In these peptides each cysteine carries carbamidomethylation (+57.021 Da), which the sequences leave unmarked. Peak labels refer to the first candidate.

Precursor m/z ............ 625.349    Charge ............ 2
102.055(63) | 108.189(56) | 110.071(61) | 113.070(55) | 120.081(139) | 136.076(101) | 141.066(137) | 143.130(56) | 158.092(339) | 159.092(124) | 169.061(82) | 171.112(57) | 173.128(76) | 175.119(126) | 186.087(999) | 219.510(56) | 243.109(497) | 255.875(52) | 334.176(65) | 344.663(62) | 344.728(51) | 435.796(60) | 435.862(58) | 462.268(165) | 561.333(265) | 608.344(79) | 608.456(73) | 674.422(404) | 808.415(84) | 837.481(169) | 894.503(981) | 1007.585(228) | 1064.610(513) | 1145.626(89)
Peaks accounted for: 175.119 y1; 462.268 y4; 561.333 y5; 674.422 y6; 837.481 y7; 894.503 y8; 1007.585 y9; 1064.610 y10; 186.087 b2; 243.109 b3; 169.061 b2-NH3; 158.092 a2; 171.112 internal GL; 334.176 internal LGY; 136.076 immonium Y
Putative IDs: {"NAGLGYLVSTVR": "almost certain"}
Calculated mass: 1248.6826 Da
Explained intensity: 78%
Cleavages seen: 8 of 11
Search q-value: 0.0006
Residues the ladder does not order: N1-A2, S9-V11

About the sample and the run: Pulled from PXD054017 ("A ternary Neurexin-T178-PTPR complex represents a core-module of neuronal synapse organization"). The study's record names Mus musculus and Rattus norvegicus. Sample conditions: genotype: T178B knockdown (shRNA); treatment: affinity purification with anti-PTPRS; method: Q Exactive HF-X, HCD top25. Peptides were produced with trypsin as the protease.